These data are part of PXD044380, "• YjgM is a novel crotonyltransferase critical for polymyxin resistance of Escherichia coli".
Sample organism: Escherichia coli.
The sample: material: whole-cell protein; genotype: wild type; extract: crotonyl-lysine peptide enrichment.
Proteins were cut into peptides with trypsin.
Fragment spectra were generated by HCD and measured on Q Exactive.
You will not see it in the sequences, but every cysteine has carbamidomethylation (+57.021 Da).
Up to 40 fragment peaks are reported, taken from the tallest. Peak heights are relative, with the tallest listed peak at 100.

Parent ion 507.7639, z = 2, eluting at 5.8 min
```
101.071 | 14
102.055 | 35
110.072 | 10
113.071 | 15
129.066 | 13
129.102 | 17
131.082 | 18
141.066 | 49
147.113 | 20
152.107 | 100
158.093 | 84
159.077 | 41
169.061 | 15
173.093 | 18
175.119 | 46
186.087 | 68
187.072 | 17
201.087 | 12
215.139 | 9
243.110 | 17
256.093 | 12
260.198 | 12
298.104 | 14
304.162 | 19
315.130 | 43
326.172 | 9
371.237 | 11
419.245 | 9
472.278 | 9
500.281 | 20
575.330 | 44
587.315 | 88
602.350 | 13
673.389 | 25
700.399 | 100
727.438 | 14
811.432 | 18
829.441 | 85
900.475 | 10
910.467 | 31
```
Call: NAELSK(+68.03)ER - very high, 99%
Modifications: crotonylation on K6 | Molecular formula: C42H71N13O16 | Calculated mass: 1013.5142 Da | Explained intensity: 57% | Backbone bonds with an ion: 7 of 7 | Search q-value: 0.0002 | Protein match: Pole-localizer protein TmaR (tmaR, P0A8M8) | Measured neutral mass: 1013.513 Da | Order not shown by the fragments: none
Annotated peaks: 102.055 [E immonium], 158.093 [a2+], 169.061 [b2-NH3+], 173.093 [int AE-CO], 175.119 [y1+], 186.087 [b2+], 201.087 [int AE], 298.104 [b3-NH3+], 304.162 [y2+], 315.130 [b3+], 326.172 [int K(+68.03)E], 500.281 [y3+], 587.315 [y4+], 700.399 [y5+], 811.432 [y6-H2O+], 829.441 [y6+], 900.475 [y7+]